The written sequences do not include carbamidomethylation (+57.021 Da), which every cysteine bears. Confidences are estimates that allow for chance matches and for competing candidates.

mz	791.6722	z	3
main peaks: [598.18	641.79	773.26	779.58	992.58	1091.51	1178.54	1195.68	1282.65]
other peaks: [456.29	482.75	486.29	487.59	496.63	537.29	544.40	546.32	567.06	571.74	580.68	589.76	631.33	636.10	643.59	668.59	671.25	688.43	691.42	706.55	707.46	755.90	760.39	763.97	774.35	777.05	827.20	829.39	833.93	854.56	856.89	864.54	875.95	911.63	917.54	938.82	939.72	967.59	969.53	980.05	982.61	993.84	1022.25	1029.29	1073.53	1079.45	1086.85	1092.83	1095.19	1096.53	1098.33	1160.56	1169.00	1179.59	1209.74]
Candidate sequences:
  EGEHMSSAYVSPEDFYEVMR(+10.01) (confident)
Formula: C96[13C]6H147N21[15N]4O36S2 | Monoisotopic mass: 2371.9965 Da | Precursor mass error: -0.7 ppm | From protein: Poly(ribitol-phosphate) beta-N-acetylglucosaminyltransferase TarS (tarS, A0A0H3JPC6) | Species: Staphylococcus aureus | Observed mass: 2371.995 Da | Stretches of unproven order: E1-S6, S7-A8, P12-E13, V18-M19
Ions assigned:
y10++: 641.79
y9: 1195.68
b10: 1091.51
b9: 992.58
b11: 1178.54
y12++: 773.26
y10: 1282.65
b11++: 589.76
y5: 707.46
y7: 969.53
b10-H2O: 1073.53
y6: 854.56
b15++: 833.93
y11++: 691.42
b10-H2O++: 537.29
y4: 544.40
b17++: 980.05
b11-H2O: 1160.56
b14++: 760.39
b10++: 546.32
b6: 671.25
b11 isotope: 1179.59
y12-H2O++: 763.97
b19++: 1095.19
b8: 829.39

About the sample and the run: The sample is from Staphylococcus aureus subsp. aureus str. Newman. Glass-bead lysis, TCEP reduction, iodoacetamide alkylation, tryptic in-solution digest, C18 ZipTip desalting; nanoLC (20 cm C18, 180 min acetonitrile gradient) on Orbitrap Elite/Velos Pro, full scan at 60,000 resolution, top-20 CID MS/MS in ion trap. The sample: strain: Newman; material: cells; medium: chemically defined medium without methionine; treatment: methionine addition after methionine deprivation; dose: 10 mM methionine. Protease for the digest: trypsin. Fragment m/z values are accurate only to about 0.5.